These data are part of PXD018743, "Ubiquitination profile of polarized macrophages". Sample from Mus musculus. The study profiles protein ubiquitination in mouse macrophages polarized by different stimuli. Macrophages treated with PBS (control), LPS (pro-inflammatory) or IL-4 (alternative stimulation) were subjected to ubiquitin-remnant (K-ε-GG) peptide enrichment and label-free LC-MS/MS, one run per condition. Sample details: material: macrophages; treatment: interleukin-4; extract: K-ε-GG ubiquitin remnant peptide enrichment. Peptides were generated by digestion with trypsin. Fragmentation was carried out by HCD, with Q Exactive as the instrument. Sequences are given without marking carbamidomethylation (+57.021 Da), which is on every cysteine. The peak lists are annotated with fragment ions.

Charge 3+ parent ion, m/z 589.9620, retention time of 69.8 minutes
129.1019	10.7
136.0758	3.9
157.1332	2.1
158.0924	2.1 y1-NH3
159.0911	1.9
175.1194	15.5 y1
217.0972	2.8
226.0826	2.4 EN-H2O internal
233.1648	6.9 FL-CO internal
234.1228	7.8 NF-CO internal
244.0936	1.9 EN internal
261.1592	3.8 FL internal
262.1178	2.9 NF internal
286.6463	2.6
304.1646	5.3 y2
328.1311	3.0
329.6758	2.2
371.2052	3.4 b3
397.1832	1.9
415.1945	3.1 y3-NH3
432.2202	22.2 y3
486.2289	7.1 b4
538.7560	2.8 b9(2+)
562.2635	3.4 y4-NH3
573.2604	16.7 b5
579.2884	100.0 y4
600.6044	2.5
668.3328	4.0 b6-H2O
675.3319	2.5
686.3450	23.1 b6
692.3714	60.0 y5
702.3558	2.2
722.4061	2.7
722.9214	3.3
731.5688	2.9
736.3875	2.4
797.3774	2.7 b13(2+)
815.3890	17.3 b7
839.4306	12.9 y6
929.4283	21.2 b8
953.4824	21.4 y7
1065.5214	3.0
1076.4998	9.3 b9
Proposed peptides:
1) K[+114.0429]GADSLENFLFQER	almost certain
Modified residues: a diglycine remnant of ubiquitin on K1 | Molecular formula: C77H118N22O26 | Calculated mass: 1766.8588 Da | Error: +3.1 ppm | Matched intensity: 88% | Cleavages seen: 11 of 13 | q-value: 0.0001 | Neutral mass: 1766.864 Da | Order not shown by the fragments: K1-A3